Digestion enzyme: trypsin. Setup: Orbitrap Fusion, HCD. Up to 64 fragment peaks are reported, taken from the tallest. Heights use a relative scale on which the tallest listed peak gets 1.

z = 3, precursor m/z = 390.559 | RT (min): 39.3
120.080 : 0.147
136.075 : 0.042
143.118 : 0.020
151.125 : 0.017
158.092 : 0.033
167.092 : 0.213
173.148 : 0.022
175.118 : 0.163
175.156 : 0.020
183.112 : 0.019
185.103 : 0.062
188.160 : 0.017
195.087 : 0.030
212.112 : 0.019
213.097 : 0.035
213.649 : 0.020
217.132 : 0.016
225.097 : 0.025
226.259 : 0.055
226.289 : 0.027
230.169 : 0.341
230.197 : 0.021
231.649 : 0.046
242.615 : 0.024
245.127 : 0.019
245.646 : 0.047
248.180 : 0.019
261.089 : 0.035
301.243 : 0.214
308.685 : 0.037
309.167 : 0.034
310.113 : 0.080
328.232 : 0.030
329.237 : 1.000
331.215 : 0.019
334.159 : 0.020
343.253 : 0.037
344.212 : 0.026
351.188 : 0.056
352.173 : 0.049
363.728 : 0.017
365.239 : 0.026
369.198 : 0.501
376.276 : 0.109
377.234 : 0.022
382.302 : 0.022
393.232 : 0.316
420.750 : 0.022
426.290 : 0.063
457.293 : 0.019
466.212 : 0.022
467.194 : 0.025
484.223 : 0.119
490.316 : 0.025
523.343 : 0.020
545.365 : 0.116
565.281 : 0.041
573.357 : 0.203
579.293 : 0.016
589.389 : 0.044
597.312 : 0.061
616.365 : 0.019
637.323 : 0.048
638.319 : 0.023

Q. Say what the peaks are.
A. {"imm(F)": 120.080, "y1-NH3+": 158.092, "y1+": 175.118, "y2++": 185.103, "int PF-CO": 217.132, "tag ion": 230.169, "y3++": 242.615, "int PF": 245.127, "a1+": 301.243, "int DH[Carbamidomethyl]": 310.113, "b1+": 329.237, "y2-H2O+": 351.188, "y2-NH3+": 352.173, "y2+": 369.198, "b2+": 426.290, "y3-H2O+": 466.212, "y3-NH3+": 467.194, "y3+": 484.223, "a3+": 545.365, "b3+": 573.357, "y4-H2O+": 579.293, "y4+": 597.312}

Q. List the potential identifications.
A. [TMT6plex]-VPFLDH[Carbamidomethyl]R [very likely, 90%]

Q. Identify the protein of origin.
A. Asparagine synthetase [glutamine-hydrolyzing] (ASNS, P08243), residues 418 to 424.

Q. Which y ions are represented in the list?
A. y1, y2, y3 and y4.

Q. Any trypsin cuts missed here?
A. None.

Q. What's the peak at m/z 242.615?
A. m/z 242.615 is due to y3++, that is, the last 3 residues (DHR), charge 2+.